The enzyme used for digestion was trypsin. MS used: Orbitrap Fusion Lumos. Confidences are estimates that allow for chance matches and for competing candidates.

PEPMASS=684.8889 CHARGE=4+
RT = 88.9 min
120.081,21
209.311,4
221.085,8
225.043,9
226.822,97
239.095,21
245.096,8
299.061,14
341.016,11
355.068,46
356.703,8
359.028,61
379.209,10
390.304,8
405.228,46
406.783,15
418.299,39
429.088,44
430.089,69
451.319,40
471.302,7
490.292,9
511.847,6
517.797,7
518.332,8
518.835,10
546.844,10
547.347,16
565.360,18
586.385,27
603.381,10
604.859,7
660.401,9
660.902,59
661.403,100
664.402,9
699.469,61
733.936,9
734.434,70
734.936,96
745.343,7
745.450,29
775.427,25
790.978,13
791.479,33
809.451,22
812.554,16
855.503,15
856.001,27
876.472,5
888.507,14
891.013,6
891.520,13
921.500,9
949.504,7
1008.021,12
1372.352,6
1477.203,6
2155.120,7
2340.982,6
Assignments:
451.319  y1
565.360  y2
356.703  y3 2+
809.451  y4
405.228  y4 2+
418.299  b1
586.385  b3
699.469  b4
812.554  b5
547.347  y2-H2O
745.450  y4-CH4SO
390.304  a1
Best candidate: [TMTpro]-IPALIESGELESTIGLPM[Oxidation]NK[TMTpro]
P(correct): 90%
Alternatives: nothing close
PTMs: a TMTpro tag on the N-terminus, oxidation on M18 and a TMTpro tag on K20 | Monoisotopic mass: 2735.5276 Da | Mass error: -0.4 ppm | Share of listed intensity explained: 24% | Bond coverage: 8 of 19 | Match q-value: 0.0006 | Precursor neutral mass: 2735.526 Da | Stretches of unproven order: P2-A3, E6-L16